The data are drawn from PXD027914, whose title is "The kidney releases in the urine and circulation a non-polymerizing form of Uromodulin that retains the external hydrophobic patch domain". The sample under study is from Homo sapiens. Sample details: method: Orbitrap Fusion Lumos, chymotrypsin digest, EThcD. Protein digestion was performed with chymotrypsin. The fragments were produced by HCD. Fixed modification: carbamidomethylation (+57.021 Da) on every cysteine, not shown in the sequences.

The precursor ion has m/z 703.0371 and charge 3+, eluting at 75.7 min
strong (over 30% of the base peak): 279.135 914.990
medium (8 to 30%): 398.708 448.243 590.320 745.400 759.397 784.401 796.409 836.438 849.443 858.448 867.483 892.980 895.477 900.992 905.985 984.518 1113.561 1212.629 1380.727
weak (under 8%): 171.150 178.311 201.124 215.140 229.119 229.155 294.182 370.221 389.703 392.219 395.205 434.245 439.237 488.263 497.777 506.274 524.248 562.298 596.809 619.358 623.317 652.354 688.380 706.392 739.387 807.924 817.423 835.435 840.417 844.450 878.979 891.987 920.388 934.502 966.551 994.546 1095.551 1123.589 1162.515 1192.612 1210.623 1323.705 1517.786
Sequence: GGRVPGQSGVVESIGHPTLPY (0.99)
Error: +1.7 ppm
Matched intensity: 76%
Protein match: Cubilin (CUBN, O60494)
Protein positions: 2337-2357
Protein's organism: Homo sapiens
Termini: one end was not made by the enzyme
Matched peaks:
279.135 → y2
392.219 → y3
590.320 → y5
784.401 → y7
984.518 → y9
1113.561 → y10
1212.629 → y11
370.221 → b4
652.354 → b7
739.387 → b8
796.409 → b9
398.708 → b9 2+
895.477 → b10
448.243 → b10 2+
994.546 → b11
497.777 → b11 2+
1123.589 → b12
562.298 → b12 2+
1210.623 → b13
1323.705 → b14
1380.727 → b15
1517.786 → b16
759.397 → b16 2+
807.924 → b17 2+
858.448 → b18 2+
914.990 → b19 2+
1095.551 → y10-H2O
389.703 → b9-H2O 2+
439.237 → b10-H2O 2+
1192.612 → b13-H2O
596.809 → b13-H2O 2+
849.443 → b18-H2O 2+
905.985 → b19-H2O 2+
867.483 → a10
966.551 → a11
201.124 → int. SI
215.140 → int. TL
229.119 → int. VE
395.205 → int. SIGH